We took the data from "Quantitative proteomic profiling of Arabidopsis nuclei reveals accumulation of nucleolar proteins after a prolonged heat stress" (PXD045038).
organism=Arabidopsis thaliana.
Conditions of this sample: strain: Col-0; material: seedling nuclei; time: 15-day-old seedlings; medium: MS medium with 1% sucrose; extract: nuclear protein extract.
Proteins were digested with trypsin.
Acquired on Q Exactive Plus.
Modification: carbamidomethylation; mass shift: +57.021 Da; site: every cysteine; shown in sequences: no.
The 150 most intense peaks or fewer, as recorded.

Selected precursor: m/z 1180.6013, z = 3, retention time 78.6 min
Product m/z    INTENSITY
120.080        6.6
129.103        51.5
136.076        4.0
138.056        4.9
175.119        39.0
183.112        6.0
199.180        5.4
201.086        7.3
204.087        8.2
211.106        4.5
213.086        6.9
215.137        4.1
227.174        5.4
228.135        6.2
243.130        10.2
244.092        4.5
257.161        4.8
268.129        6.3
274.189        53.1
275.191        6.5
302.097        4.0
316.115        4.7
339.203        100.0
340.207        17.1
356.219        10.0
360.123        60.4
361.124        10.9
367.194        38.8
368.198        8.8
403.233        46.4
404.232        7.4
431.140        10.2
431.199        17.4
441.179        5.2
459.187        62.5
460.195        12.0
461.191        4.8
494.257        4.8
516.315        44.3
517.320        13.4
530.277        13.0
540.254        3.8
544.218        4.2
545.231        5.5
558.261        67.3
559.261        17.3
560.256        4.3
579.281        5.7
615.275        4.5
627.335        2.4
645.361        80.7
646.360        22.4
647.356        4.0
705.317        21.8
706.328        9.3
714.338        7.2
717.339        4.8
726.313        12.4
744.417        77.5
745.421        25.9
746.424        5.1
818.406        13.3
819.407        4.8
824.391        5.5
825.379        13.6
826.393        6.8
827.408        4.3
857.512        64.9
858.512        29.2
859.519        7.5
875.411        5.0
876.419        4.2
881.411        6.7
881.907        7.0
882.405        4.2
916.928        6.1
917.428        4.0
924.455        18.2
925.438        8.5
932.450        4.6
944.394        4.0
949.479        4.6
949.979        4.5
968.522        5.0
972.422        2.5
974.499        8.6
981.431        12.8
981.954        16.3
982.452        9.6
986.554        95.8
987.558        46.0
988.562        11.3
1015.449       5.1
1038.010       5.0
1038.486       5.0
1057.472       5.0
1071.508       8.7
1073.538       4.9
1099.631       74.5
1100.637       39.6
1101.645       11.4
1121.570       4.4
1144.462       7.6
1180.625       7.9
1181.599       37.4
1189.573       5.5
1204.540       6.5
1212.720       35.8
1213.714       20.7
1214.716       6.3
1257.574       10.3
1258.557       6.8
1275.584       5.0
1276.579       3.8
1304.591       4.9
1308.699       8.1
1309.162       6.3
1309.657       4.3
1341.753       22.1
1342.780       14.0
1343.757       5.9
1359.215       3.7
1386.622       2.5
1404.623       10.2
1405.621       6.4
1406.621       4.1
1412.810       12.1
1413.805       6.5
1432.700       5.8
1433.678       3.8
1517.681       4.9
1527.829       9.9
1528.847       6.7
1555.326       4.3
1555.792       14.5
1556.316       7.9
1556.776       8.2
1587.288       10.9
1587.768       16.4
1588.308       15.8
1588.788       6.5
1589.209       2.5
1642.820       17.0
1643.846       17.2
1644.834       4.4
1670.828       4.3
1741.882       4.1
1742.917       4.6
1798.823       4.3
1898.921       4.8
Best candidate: [Gln->pyro-Glu]-QVGVPDM[Oxidation]VVFLNKEDQVDDAELLELVELEVR
Confidence: 0.99
Mods: cyclisation to pyroglutamate on the N-terminus and oxidation on M7
Theoretical neutral mass: 3538.7753 Da
Explained intensity: 66%
Backbone bonds with an ion: 25 of 30
Residues whose order the peaks leave open: Q1-V2, P5-D6, L11-N12, K13-E14, Q16-V17
What each peak is: 175.119 [y1]; 274.189 [y2]; 403.233 [y3]; 516.315 [y4]; 645.361 [y5]; 744.417 [y6]; 857.512 [y7]; 986.554 [y8]; 1099.631 [y9]; 1212.720 [y10]; 1341.753 [y11]; 1412.810 [y12]; 1527.829 [y13]; 1121.570 [y19²⁺]; 1308.699 [y22²⁺]; 1587.288 [y27²⁺]; 211.106 [b2]; 268.129 [b3]; 367.194 [b4]; 579.281 [b6]; 726.313 [b7]; 825.379 [b8]; 924.455 [b9]; 1071.508 [b10]; 1555.792 [b14]; 1670.828 [b15]; 949.479 [b17²⁺]; 257.161 [y2-NH3]; 827.408 [b15-NH3²⁺]; 183.112 [a2]; 339.203 [a4]; 1642.820 [a15]; 201.086 [internal AE]; 213.086 [internal PD]; 228.135 [internal LN]; 244.092 [internal DQ]; 302.097 [internal DDA]; 316.115 [internal DAE]; 356.219 [internal ELL]; 360.123 [internal PDM[Oxidation]]; 431.140 [internal DDAE]; 558.261 [internal PDM[Oxidation]VV]; 120.080 [immonium F]; 275.191 [y2 iso1]; 340.207 [a4 iso1]; 361.124 [internal PDM[Oxidation] iso1]; 368.198 [b4 iso1]; 517.320 [y4 iso1]; 559.261 [internal PDM[Oxidation]VV iso1]; 646.360 [y5 iso1]; 745.421 [y6 iso1]; 746.424 [y6 iso2]; 858.512 [y7 iso1]; 859.519 [y7 iso2]; 949.979 [b17²⁺ iso1]; 987.558 [y8 iso1]; 988.562 [y8 iso2]; 1100.637 [y9 iso1]; 1101.645 [y9 iso2]; 1213.714 [y10 iso1]; 1214.716 [y10 iso2]; 1413.805 [y12 iso1]